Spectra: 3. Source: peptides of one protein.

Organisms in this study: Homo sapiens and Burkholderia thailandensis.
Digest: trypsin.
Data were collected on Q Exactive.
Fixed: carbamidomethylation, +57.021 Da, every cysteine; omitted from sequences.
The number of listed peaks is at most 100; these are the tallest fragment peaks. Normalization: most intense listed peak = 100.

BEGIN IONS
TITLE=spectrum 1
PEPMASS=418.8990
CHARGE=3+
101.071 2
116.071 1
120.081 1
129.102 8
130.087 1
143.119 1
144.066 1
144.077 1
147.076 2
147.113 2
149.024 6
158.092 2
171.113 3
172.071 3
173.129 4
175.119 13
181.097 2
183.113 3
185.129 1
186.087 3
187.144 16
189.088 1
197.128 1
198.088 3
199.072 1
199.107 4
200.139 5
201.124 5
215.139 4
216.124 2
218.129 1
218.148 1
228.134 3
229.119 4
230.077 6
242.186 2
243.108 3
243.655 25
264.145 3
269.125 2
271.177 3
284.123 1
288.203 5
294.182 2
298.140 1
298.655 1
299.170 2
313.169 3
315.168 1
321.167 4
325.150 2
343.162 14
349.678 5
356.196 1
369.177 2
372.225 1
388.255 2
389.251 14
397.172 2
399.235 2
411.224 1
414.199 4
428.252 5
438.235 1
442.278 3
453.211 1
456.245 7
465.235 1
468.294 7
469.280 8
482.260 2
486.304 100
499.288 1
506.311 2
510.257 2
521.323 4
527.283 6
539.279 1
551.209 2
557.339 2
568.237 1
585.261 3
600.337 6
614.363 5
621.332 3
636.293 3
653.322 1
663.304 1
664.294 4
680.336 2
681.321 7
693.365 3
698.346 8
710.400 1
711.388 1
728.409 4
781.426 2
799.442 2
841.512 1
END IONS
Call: LDNLANGAPTIR
Estimated probability: 0.99
Peaks accounted for: 175.12 -> y(1) | 288.20 -> y(2) | 389.25 -> y(3) | 486.30 -> y(4) | 243.66 -> y(4)^2 | 557.34 -> y(5) | 614.36 -> y(6) | 728.41 -> y(7) | 799.44 -> y(8) | 229.12 -> b(2) | 343.16 -> b(3) | 456.25 -> b(4) | 527.28 -> b(5) | 698.35 -> b(7) | 158.09 -> y(1)-NH3 | 271.18 -> y(2)-NH3 | 372.23 -> y(3)-NH3 | 468.29 -> y(4)-H2O | 469.28 -> y(4)-NH3 | 299.17 -> y(6)-NH3^2 | 710.40 -> y(7)-H2O | 356.20 -> y(7)-NH3^2 | 781.43 -> y(8)-H2O | 325.15 -> b(3)-H2O | 438.24 -> b(4)-H2O | 510.26 -> b(5)-NH3 | 680.34 -> b(7)-H2O | 681.32 -> b(7)-NH3 | 201.12 -> a(2) | 315.17 -> a(3) | 428.25 -> a(4) | 499.29 -> a(5) | 144.08 -> internal NG-CO | 171.11 -> internal PT-CO | 172.07 -> internal NG | 181.10 -> internal PT-H2O | 185.13 -> internal LA | 186.09 -> internal AN | 187.14 -> internal TI-CO | 197.13 -> internal TI-H2O | 199.11 -> internal PT | 200.14 -> internal NL-CO | 215.14 -> internal TI | 228.13 -> internal NL | 230.08 -> internal DN | 243.11 -> internal ANG | 414.20 -> internal DNLA

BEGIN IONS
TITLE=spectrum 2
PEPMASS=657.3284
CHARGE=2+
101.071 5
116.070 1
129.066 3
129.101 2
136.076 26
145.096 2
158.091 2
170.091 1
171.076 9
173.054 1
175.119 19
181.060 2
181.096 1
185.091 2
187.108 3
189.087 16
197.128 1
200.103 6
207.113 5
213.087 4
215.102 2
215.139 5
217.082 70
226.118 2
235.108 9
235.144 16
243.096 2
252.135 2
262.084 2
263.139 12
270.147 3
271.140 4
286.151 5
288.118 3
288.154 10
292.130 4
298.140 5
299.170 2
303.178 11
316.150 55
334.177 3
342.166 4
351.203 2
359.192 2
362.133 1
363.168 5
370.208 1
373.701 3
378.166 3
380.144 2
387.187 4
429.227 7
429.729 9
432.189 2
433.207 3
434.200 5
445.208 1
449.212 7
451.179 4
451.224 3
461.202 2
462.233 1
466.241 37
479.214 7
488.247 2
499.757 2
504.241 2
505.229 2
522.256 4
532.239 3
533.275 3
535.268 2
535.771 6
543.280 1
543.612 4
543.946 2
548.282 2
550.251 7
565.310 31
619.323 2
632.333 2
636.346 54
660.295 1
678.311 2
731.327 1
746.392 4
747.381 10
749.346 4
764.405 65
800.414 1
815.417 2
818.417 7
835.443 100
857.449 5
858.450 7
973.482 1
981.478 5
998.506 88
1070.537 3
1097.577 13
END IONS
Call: TDVYAQAVYQR
Estimated probability: 0.99
Peaks accounted for: 175.12 -> y(1) | 303.18 -> y(2) | 466.24 -> y(3) | 565.31 -> y(4) | 636.35 -> y(5) | 764.41 -> y(6) | 835.44 -> y(7) | 998.51 -> y(8) | 499.76 -> y(8)^2 | 1097.58 -> y(9) | 217.08 -> b(2) | 316.15 -> b(3) | 479.21 -> b(4) | 550.25 -> b(5) | 678.31 -> b(6) | 749.35 -> b(7) | 158.09 -> y(1)-NH3 | 286.15 -> y(2)-NH3 | 449.21 -> y(3)-NH3 | 548.28 -> y(4)-NH3 | 619.32 -> y(5)-NH3 | 747.38 -> y(6)-NH3 | 818.42 -> y(7)-NH3 | 981.48 -> y(8)-NH3 | 298.14 -> b(3)-H2O | 461.20 -> b(4)-H2O | 532.24 -> b(5)-H2O | 660.30 -> b(6)-H2O | 189.09 -> a(2) | 288.15 -> a(3) | 522.26 -> a(5) | 187.11 -> internal DV-CO | 200.10 -> internal AQ | 207.11 -> internal YA-CO | 215.10 -> internal DV | 235.11 -> internal YA | 235.14 -> internal VY-CO | 263.14 -> internal VY | 271.14 -> internal AQA | 292.13 -> internal YQ | 299.17 -> internal QAV | 334.18 -> internal VYA | 363.17 -> internal YAQ | 370.21 -> internal AQAV | 378.17 -> internal DVY | 462.23 -> internal VYAQ | 101.07 -> immonium Q | 136.08 -> immonium Y

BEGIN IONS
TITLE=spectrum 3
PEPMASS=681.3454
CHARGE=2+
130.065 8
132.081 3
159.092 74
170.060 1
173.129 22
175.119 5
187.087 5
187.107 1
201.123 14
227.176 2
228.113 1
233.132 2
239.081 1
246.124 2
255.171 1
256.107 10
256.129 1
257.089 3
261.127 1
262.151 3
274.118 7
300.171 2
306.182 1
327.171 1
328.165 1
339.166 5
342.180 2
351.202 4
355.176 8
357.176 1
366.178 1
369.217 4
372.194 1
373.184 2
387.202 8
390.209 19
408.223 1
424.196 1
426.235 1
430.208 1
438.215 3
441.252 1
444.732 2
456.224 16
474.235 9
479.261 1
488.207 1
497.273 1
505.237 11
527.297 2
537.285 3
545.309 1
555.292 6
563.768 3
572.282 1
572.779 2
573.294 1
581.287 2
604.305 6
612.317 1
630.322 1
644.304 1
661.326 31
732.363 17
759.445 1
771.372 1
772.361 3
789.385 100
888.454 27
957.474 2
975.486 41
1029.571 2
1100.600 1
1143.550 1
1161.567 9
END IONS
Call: SLWSVGAGVDQSR
Estimated probability: 0.99
Peaks accounted for: 175.12 -> y(1) | 262.15 -> y(2) | 390.21 -> y(3) | 505.24 -> y(4) | 604.31 -> y(5) | 661.33 -> y(6) | 732.36 -> y(7) | 789.39 -> y(8) | 888.45 -> y(9) | 444.73 -> y(9)^2 | 975.49 -> y(10) | 1161.57 -> y(11) | 581.29 -> y(11)^2 | 201.12 -> b(2) | 387.20 -> b(3) | 474.24 -> b(4) | 630.32 -> b(6) | 373.18 -> y(3)-NH3 | 488.21 -> y(4)-NH3 | 644.30 -> y(6)-NH3 | 771.37 -> y(8)-H2O | 772.36 -> y(8)-NH3 | 957.47 -> y(10)-H2O | 1143.55 -> y(11)-H2O | 572.28 -> y(11)-H2O^2 | 456.22 -> b(4)-H2O | 555.29 -> b(5)-H2O | 612.32 -> b(6)-H2O | 173.13 -> a(2) | 187.11 -> internal SV | 246.12 -> internal WS-CO | 256.11 -> internal WS-H2O | 274.12 -> internal WS | 300.17 -> internal LW | 430.21 -> internal WSVG | 159.09 -> immonium W | 572.78 -> y(11)-H2O^2 M+1

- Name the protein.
  Gram-negative porin family protein (C7S16_4440, A0AAW9CL64, Burkholderia thailandensis).

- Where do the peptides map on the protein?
  SLWSVGAGVDQSR (49-61), LDNLANGAPTIR (267-278), TDVYAQAVYQR (329-339).

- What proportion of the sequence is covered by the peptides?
  Coverage by residue: 36 of 374 (10%).